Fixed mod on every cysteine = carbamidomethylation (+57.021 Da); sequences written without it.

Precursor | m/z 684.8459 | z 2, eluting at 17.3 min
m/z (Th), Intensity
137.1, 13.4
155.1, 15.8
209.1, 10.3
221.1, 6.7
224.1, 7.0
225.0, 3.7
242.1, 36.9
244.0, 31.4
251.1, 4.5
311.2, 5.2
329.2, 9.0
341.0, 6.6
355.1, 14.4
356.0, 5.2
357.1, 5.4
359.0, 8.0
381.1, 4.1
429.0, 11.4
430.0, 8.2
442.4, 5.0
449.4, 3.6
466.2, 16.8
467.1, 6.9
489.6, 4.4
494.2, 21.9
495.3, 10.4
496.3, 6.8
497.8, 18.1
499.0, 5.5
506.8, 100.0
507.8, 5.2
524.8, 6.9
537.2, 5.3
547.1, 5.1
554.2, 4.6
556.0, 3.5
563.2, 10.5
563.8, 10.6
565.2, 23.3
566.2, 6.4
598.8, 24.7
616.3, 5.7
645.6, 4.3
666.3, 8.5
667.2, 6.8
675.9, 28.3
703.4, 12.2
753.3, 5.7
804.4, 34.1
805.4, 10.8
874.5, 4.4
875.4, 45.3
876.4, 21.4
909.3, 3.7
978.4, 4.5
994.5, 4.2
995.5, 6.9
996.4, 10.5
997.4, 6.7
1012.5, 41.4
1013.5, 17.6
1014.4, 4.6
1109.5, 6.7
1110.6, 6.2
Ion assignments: y(10)^2 (506.8), y(9) (875.4), y(10) (1012.5), y(2) (242.1), y(8) (804.4), b(3) (244.0), parent-H2O^2 (675.9), y(12)^2 (598.8), b(6) (565.2), b(5) (494.2), y(9)+i (876.4), y(10)-H2O^2 (497.8), y(10)+i (1013.5), a(5) (466.2), y(1) (155.1), y(3) (355.1), y(1)-H2O (137.1), y(7) (703.4), y(8)+i (805.4), b(11)-H2O (996.4), y(11)^2 (563.2), a(4) (329.2), b(7) (666.3), y(2)-H2O (224.1), y(10)-NH3 (995.5), b(11)-H2O+i (997.4), b(12)-H2O (1109.5), b(6)+i (566.2), y(6) (616.3), b(8) (753.3), b(4) (357.1), a(6) (537.2), y(4) (442.4), b(11) (1014.4), y(10)-H2O (994.5), b(10)-H2O (909.3)
Interpretation: GDAIHATSSSSISK[+8.0142]
Chance of being right: 0.99
Also possible: none close
Theoretical neutral mass: 1367.6772 Da; Precursor error: +0.0 ppm; Share of listed intensity explained: 79%; Cleavages seen: 11 of 13; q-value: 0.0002; Protein's organism: Saccharomyces cerevisiae; Measured neutral mass: 1367.677 Da; Order not shown by the fragments: G1-D2

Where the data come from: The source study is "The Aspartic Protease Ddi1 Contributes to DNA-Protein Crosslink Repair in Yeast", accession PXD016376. The material is from Saccharomyces cerevisiae. Sample details: material: chromatin fraction. The proteins underwent trypsin digestion. The mass spectrometer used was Orbitrap Fusion, with HCD as the fragmentation method. Low-resolution MS/MS; allow 0.5 m/z on fragment masses.